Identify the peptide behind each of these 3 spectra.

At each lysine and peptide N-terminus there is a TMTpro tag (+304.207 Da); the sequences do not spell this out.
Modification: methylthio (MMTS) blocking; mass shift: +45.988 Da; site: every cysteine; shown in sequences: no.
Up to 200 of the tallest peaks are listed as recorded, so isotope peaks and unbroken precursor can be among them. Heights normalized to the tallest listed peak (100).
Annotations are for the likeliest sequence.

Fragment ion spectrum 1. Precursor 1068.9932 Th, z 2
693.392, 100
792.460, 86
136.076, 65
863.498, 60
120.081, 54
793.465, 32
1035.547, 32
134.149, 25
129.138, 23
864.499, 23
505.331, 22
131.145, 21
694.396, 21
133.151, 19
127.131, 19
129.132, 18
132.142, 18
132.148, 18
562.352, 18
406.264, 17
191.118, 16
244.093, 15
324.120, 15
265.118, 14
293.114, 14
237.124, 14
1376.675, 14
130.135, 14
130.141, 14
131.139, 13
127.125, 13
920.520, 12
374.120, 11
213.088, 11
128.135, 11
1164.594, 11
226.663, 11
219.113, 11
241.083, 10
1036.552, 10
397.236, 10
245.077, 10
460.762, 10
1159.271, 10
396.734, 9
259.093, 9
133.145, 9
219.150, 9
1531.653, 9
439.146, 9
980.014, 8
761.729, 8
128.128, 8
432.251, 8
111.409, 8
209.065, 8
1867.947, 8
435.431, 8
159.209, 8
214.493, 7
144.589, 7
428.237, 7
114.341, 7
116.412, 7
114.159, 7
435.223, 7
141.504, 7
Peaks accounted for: 406.26 -> b1 +T, 505.33 -> b2 +V, 562.35 -> b3 +G, 693.39 -> b4 +M, 792.46 -> b5 +V, 863.50 -> b6 +A, 920.52 -> b7 +G, 1035.55 -> b8 +D, 1164.59 -> b9 +E, 1376.68 -> b11-H2O, 191.12 -> int(FA-CO), 219.11 -> int(FA), 237.12 -> int(TY-CO), 241.08 -> int(EE-H2O), 244.09 -> int(AGD), 245.08 -> int(DE), 259.09 -> int(EE), 265.12 -> int(TY), 293.11 -> int(YE), 374.12 -> int(DEE), 120.08 -> immonium F, 136.08 -> immonium Y, 127.13 -> tag reporter, 127.13 -> tag reporter, 128.13 -> tag reporter, 128.14 -> tag reporter, 129.13 -> tag reporter, 129.14 -> tag reporter, 130.14 -> tag reporter, 130.14 -> tag reporter, 131.14 -> tag reporter, 131.15 -> tag reporter, 132.14 -> tag reporter, 132.15 -> tag reporter, 133.15 -> tag reporter, 133.15 -> tag reporter, 134.15 -> tag reporter, 694.40 -> b4 M+1, 793.47 -> b5 M+1, 864.50 -> b6 M+1, 1036.55 -> b8 M+1
Ranking:
1. TVGMVAGDEETYEVFAD	0.99
Matched intensity: 81%; Cleavages seen: 9 of 16; Protein match: Creatine kinase U-type, mitochondrial (CKMT1A, P12532)

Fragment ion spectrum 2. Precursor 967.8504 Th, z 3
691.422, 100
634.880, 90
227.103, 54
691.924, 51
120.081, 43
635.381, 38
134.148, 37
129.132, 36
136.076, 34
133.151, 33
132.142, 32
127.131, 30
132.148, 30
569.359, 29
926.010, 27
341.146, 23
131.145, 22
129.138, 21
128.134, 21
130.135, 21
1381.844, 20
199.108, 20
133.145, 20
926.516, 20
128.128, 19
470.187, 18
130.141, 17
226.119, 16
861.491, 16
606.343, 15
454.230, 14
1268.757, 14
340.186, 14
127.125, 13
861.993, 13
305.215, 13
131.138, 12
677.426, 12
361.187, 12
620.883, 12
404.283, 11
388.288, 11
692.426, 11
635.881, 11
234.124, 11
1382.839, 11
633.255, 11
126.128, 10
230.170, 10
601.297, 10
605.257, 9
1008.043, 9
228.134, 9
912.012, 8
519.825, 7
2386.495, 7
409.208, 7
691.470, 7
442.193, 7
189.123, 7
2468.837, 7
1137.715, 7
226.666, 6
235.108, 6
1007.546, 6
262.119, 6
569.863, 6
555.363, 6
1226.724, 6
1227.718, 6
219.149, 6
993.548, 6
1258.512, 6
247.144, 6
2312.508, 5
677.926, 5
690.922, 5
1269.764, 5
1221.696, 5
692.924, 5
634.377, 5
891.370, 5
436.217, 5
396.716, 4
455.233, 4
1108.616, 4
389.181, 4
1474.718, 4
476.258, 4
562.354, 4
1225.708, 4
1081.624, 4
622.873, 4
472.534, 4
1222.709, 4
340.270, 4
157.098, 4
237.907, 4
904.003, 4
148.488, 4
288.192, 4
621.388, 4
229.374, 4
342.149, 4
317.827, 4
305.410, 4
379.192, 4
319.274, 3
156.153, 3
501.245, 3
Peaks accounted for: 189.12 -> y2 +GL, 288.19 -> y3 +V, 404.28 -> b1 +V, 606.34 -> b3 +SD, 519.83 -> b4++ +K, 1137.72 -> b5 +V, 569.36 -> b5++, 1268.76 -> b6 +M, 634.88 -> b6++, 1381.84 -> b7 +I, 691.42 -> b7++, 861.49 -> b10++ +PQD, 926.01 -> b11++ +E, 1007.55 -> b12++ +Y, 157.10 -> int(VG), 199.11 -> int(PE-CO), 219.15 -> int(FV-CO), 226.12 -> int(PQ), 227.10 -> int(PE), 228.13 -> int(IN), 234.12 -> int(NF-CO), 247.14 -> int(FV), 262.12 -> int(NF), 340.19 -> int(PEI), 341.15 -> int(PQD), 361.19 -> int(NFV), 454.23 -> int(IPQD), 470.19 -> int(PQDE), 601.30 -> int(PEINF), 633.26 -> int(PQDEY), 120.08 -> immonium F, 136.08 -> immonium Y, 305.22 -> cleaved tag, 126.13 -> tag reporter, 127.13 -> tag reporter, 127.13 -> tag reporter, 128.13 -> tag reporter, 128.13 -> tag reporter, 129.13 -> tag reporter, 129.14 -> tag reporter, 130.14 -> tag reporter, 130.14 -> tag reporter, 131.14 -> tag reporter, 131.15 -> tag reporter, 132.14 -> tag reporter, 132.15 -> tag reporter, 133.15 -> tag reporter, 133.15 -> tag reporter, 134.15 -> tag reporter, 342.15 -> int(PQD) M+1, 455.23 -> int(IPQD) M+1, 569.86 -> b5++ M+1, 635.38 -> b6++ M+1, 635.88 -> b6++ M+2, 691.92 -> b7++ M+1, 692.43 -> b7++ M+2, 692.92 -> b7++ M+3, 861.99 -> b10++ M+1, 926.52 -> b11++ M+1, 1008.04 -> b12++ M+1, 1269.76 -> b6 M+1, 1382.84 -> b7 M+1
Ranking:
1. VSDKVMIPQDEYPEINFVGL	0.99
Matched intensity: 82%; Cleavages seen: 11 of 19; Protein match: Splicing factor 1 (SF1, Q15637)

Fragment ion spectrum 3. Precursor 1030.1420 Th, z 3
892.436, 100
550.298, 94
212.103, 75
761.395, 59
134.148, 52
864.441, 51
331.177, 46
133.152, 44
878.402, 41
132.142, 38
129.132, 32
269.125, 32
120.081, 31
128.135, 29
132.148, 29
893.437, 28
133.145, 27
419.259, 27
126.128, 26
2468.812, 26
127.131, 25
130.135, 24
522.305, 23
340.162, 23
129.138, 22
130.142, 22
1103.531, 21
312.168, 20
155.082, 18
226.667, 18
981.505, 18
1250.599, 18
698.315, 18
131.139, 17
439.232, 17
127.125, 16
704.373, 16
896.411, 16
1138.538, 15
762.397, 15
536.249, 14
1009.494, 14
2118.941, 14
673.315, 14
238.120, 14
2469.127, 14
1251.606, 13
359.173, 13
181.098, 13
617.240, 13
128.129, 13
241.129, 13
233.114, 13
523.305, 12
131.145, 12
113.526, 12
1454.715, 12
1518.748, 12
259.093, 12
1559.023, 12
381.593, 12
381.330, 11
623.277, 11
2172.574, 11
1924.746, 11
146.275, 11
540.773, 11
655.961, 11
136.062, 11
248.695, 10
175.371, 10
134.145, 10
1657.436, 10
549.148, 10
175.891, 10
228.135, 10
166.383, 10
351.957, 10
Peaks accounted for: 233.11 -> y2 +VD, 419.26 -> b2 +GG, 550.30 -> b3 +M, 704.37 -> b5 +PG, 761.40 -> b6 +G, 892.44 -> b7 +M, 1103.53 -> b10 +PGG, 1250.60 -> b11 +F, 522.31 -> a3, 864.44 -> a7, 212.10 -> int(PGG), 269.13 -> int(PGGG), 340.16 -> int(PGGGA), 359.17 -> int(PGGF), 120.08 -> immonium F, 126.13 -> tag reporter, 127.13 -> tag reporter, 127.13 -> tag reporter, 128.13 -> tag reporter, 128.14 -> tag reporter, 129.13 -> tag reporter, 129.14 -> tag reporter, 130.14 -> tag reporter, 130.14 -> tag reporter, 131.14 -> tag reporter, 131.15 -> tag reporter, 132.14 -> tag reporter, 132.15 -> tag reporter, 133.15 -> tag reporter, 133.15 -> tag reporter, 134.15 -> tag reporter, 134.15 -> tag reporter, 523.31 -> a3 M+1, 762.40 -> b6 M+1, 893.44 -> b7 M+1, 1251.61 -> b11 M+1
Ranking:
1. GGMPGGMPGGFPGGGAPPSGGASSGPTIEEVD	0.90
Matched intensity: 64%; Cleavages seen: 8 of 31; Protein match: Heat shock cognate 71 kDa protein (HSPA8, P11142)

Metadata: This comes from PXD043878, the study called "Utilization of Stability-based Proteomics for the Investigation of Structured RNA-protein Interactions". Sampled organism(s): Homo sapiens. Experimental condition: strain: LNCaP; material: nuclear lysate. Protease: trypsin. Instrument: Orbitrap Exploris 480, HCD.